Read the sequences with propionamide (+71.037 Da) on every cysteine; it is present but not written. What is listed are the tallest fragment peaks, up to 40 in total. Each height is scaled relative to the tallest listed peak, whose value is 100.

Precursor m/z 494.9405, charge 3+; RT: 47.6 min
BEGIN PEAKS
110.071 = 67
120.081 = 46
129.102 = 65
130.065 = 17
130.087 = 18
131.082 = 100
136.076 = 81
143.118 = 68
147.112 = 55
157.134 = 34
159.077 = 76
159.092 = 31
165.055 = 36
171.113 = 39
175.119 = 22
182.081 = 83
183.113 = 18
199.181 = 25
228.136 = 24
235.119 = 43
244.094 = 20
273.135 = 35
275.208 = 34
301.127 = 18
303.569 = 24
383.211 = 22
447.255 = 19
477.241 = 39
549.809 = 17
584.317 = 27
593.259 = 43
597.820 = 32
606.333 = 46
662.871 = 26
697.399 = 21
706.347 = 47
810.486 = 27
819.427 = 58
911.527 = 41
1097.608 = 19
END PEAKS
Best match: SAINWTLIHGDKK
Estimated probability: 0.99
Other candidates: none in contention
Formula: C67H107N19O19
Monoisotopic mass: 1481.7991 Da
Precursor mass error: +0.4 ppm
Bonds covered: 10 of 12
From protein: 10-formyltetrahydrofolate dehydrogenase (ALDH1L1, E1BMG9)
Position in protein: 117-129
Precursor neutral mass: 1481.800 Da
Cleavage: one end was not made by the enzyme
Stretches of unproven order: S1-A2, G10-D11
Marked peaks:
110.071  immonium H
129.102  y1-H2O
130.087  y1-NH3
131.082  a2
147.112  y1
159.077  b2
159.092  immonium W
228.136  internal IN
273.135  internal NW-CO
275.208  y2
301.127  internal NW
447.255  y4
584.317  y5
597.820  y10-NH3(2+)
606.333  y10(2+)
662.871  y11(2+)
697.399  y6
810.486  y7
911.527  y8
1097.608  y9

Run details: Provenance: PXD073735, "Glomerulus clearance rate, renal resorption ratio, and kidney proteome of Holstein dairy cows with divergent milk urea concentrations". The sample originates from Bos taurus. Cleaved with trypsin. Data acquired on Q Exactive HF.